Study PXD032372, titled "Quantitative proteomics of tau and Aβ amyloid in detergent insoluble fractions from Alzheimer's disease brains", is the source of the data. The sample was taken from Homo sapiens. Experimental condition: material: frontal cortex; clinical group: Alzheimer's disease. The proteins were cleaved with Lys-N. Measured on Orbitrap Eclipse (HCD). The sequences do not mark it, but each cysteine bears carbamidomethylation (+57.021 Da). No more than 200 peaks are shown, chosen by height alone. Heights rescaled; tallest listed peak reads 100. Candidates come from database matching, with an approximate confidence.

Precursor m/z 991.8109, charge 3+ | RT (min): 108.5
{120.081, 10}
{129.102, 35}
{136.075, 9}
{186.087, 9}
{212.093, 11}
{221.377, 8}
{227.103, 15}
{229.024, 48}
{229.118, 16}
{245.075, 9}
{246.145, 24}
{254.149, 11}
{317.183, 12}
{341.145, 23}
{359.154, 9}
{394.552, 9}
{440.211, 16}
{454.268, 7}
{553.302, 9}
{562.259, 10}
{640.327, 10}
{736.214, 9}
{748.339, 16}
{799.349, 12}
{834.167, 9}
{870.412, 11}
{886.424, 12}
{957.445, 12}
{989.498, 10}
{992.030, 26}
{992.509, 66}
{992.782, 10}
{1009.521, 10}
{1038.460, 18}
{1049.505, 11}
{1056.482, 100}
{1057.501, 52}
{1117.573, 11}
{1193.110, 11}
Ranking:
  KEPVGDDESVPENVLSFDDLTADALANL [0.60]
Precursor neutral mass: 2972.411 Da
Annotated peaks: 120.081 imm(F), 229.118 y2-NH3, 246.145 y2, 254.149 int(PVG), 317.183 y3, 341.145 int(PEN), 359.154 int(TADA), 440.211 int(VPEN), 454.268 b4, 553.302 int(PENVL), 640.327 int(PENVLS), 748.339 b14^2, 1038.460 b10-H2O, 1056.482 b10